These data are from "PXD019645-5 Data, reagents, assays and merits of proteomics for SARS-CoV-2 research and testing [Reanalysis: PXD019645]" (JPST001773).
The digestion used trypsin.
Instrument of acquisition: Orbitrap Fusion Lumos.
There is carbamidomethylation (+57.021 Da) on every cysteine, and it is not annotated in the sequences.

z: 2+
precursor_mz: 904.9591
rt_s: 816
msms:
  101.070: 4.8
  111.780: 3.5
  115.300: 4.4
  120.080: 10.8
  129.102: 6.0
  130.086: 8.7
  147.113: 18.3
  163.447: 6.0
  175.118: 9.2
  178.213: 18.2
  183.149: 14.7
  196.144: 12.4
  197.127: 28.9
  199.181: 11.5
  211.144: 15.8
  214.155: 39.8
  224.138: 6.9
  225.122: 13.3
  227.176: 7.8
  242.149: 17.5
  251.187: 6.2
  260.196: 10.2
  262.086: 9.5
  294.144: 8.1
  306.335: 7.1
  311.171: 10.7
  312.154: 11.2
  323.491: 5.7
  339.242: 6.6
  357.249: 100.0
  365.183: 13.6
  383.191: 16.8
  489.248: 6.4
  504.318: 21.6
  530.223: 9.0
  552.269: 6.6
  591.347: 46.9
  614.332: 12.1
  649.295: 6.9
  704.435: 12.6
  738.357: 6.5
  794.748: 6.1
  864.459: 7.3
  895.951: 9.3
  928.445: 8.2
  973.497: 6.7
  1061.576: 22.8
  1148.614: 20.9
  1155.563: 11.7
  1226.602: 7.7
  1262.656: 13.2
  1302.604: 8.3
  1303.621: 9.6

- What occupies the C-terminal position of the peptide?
  Lysine (K).

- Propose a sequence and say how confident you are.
  QLSAM[Oxidation]NSDELISFPLK
P(correct): 99%

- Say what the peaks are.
  147.113 [y1 +K]; 260.196 [y2 +L]; 357.249 [y3 +P]; 504.318 [y4 +F]; 591.347 [y5 +S]; 704.435 [y6 +I]; 1061.576 [y9 +DEL]; 1148.614 [y10 +S]; 1262.656 [y11 +N]; 242.149 [b2 +QL]; 129.102 [y1-H2O]; 130.086 [y1-NH3]; 224.138 [b2-H2O]; 225.122 [b2-NH3]; 311.171 [b3-H2O]; 312.154 [b3-NH3]; 383.191 [b4-NH3]; 530.223 [b5-NH3]; 101.070 [a1]; 214.155 [a2]; 895.951 [precursor-H2O^2+]; 183.149 [internal PL-CO]; 199.181 [internal LI-CO]; 211.144 [internal PL]; 227.176 [internal LI]; 262.086 [internal M[Oxidation]N]; 120.080 [F immonium]

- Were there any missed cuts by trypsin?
  No, none.

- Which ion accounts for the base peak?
  Peak m/z 357.249 -> y3: the last 3 residues (PLK), charge 1+.

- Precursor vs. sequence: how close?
  Theory gives m/z 904.9586; the error is then +0.6 ppm.